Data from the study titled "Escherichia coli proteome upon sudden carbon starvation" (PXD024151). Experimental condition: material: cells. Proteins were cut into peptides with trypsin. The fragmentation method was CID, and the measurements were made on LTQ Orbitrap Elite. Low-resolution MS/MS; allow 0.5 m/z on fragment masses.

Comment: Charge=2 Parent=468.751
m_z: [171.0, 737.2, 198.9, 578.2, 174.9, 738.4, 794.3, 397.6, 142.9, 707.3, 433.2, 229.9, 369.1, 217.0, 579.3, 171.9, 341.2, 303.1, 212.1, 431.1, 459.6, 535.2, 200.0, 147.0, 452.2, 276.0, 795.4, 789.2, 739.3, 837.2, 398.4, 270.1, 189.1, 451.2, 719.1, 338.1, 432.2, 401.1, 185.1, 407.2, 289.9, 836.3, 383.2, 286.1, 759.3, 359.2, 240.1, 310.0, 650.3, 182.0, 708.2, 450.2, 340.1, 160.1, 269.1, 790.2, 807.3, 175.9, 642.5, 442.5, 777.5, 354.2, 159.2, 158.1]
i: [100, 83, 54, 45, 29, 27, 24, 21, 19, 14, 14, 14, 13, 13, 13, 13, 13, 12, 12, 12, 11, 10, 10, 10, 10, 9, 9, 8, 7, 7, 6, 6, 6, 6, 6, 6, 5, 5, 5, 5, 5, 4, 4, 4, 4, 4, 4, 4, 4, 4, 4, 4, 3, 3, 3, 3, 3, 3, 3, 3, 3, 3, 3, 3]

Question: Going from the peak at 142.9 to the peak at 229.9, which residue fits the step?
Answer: The spacing comes out at 87.0. That corresponds to serine (S), residue mass 87.0.

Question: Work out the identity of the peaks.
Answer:
y1: 174.9
y2: 303.1
y3: 431.1
y4: 578.2
y5: 707.3
y5++: 354.2
y6: 794.3
y6++: 397.6
y7++: 433.2
b2: 142.9
b3: 229.9
b4: 359.2
y1-NH3: 158.1
y2-NH3: 286.1
b3-H2O: 212.1
precursor-H2O++: 459.6
y4 M+1: 579.3
y5 M+1: 708.2
y6 M+1: 795.4

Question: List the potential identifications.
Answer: AASEFQKR
Confidence: 0.99

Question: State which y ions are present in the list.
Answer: y1, y2, y3, y4, y5, y6 and y7.